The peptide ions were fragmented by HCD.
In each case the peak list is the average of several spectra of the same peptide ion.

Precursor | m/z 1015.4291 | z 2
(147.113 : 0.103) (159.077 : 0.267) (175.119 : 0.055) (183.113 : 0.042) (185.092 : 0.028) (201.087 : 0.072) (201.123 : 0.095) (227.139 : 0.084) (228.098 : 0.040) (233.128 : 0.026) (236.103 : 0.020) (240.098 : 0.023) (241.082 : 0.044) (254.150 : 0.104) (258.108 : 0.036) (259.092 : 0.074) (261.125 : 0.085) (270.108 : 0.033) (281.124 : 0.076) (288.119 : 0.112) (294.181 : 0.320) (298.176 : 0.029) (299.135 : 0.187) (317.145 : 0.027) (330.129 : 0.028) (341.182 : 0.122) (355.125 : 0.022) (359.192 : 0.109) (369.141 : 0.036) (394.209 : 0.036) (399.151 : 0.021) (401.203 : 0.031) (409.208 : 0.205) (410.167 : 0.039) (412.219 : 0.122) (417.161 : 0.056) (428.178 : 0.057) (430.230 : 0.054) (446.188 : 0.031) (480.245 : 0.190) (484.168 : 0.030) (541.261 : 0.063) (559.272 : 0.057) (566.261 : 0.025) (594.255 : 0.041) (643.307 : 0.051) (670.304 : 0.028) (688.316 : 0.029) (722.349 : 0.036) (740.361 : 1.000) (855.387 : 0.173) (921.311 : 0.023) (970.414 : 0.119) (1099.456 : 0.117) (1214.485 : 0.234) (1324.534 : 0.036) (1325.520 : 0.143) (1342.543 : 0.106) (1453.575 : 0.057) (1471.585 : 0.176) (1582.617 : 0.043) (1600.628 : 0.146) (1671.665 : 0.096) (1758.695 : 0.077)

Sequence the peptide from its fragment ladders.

The precursor ion at m/z 1015.4291 carries charge 2+, so its neutral mass is 2028.844 Da.

y ladder, read from the C-terminal end, beginning with water plus a proton (19.018):
y1 147.113: +128.095 = K
y2 294.181: +147.068 = F
y3 409.208: +115.027 = D
y4 480.245: +71.037 = A
y5 643.307: +163.062 = Y
y6 740.361: +97.054 = P
y7 855.387: +115.026 = D
y8 970.414: +115.027 = D
y9 1099.456: +129.042 = E
y10 1214.485: +115.029 = D
y11 1342.543: +128.058 = Q
y12 1471.585: +129.042 = E
y13 1600.628: +129.043 = E
y14 1671.665: +71.037 = A
y15 1758.695: +87.030 = S
Final y -> MH+: 271.16 = a gap (residues unknown)

With a proton (1.007) as the starting point, the b ladder from the N-terminus reads:
b2 159.077: +158.070 = possibly A + S, or G + T
b4 359.192: +200.115 = possibly L/I + S, or T + V
b5 430.230: +71.038 = A
b6 559.272: +129.042 = E
b7 688.316: +129.044 = E

Across the two ladders, b 159.077 to the complement of y 1758.695: 113.09 = L/I

So far the sequence reads [158.070]LSAEEQDEDDPYADFK, with masses in place of the unread parts. Any L could be I.

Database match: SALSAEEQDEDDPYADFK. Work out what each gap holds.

SA accounts for the 158.070 gap (calc. 158.069).
Calculated mass 2028.844 Da; observed 2028.844 Da.

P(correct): 99%
Identified fragments: 147.113 y1 | 159.077 b2 | 183.113 internal LS-H2O | 201.087 internal AE | 201.123 internal LS | 233.128 internal PY-CO | 240.098 internal EQ-H2O | 241.082 internal EE-H2O | 254.150 b3-H2O | 258.108 internal EQ | 259.092 internal EE | 261.125 internal PY | 270.108 internal SAE-H2O | 288.119 internal SAE | 294.181 y2 | 330.129 internal AEE | 341.182 b4-H2O | 359.192 b4 | 401.203 internal LSAE | 409.208 y3 | 412.219 b5-H2O | 417.161 internal SAEE | 430.230 b5 | 480.245 y4 | 541.261 b6-H2O | 559.272 b6 | 594.255 internal PYADF | 643.307 y5 | 670.304 b7-H2O | 688.316 b7 | 722.349 y6-H2O | 740.361 y6 | 855.387 y7 | 970.414 y8 | 1099.456 y9 | 1214.485 y10 | 1324.534 y11-H2O | 1325.520 y11-NH3 | 1342.543 y11 | 1453.575 y12-H2O | 1471.585 y12 | 1582.617 y13-H2O | 1600.628 y13 | 1671.665 y14 | 1758.695 y15